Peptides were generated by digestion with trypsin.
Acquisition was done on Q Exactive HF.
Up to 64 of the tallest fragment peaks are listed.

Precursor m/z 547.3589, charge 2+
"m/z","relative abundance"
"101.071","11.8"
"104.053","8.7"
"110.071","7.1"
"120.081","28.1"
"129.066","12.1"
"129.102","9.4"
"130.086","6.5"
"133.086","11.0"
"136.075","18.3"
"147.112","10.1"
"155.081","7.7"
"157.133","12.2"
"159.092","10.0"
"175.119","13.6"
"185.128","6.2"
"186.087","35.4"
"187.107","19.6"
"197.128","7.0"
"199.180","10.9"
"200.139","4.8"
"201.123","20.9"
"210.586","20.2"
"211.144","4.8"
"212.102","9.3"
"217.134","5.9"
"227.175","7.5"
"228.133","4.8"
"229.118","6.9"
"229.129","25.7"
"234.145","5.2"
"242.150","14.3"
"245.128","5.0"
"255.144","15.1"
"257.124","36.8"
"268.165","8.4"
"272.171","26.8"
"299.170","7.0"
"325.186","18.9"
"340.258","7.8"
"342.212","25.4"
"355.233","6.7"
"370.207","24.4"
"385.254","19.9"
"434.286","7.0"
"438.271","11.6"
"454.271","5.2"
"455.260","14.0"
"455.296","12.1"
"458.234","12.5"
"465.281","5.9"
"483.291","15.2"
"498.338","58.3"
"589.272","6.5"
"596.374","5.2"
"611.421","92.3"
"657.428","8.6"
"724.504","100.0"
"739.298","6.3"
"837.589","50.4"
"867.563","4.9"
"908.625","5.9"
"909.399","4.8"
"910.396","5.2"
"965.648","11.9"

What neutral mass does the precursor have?
It comes to 1092.703 Da, via (m/z − 1.00728) × 2.

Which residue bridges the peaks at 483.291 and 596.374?
A difference of 113.083 is observed; it matches leucine or isoleucine (L/I), residue mass 113.084.

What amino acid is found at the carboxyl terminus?
Arginine, written R.

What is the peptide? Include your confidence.
GAGALLILLPR
Posterior probability: 0.99

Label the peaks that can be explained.
724.504 y(6)
611.421 y(5)
498.338 y(4)
837.589 y(7)
257.124 b(4)
186.087 b(3)
272.171 y(2)
229.129 a(4)
342.212 a(5)
370.207 b(5)
385.254 y(3)
483.291 b(6)
255.144 y(2)-17
242.150 int GAL
175.119 y(1)
157.133 int AL-28
129.066 b(2)
455.296 a(6)
965.648 y(9)
101.071 a(2)
199.180 int LL-28
340.258 int LLI
227.175 int LL
355.233 int GALL
185.128 int AL
908.625 y(8)
465.281 b(6)-18
596.374 b(7)
211.144 int LP

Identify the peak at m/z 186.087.
m/z 186.087 = b(3); the first 3 residues (GAG), charge 1+.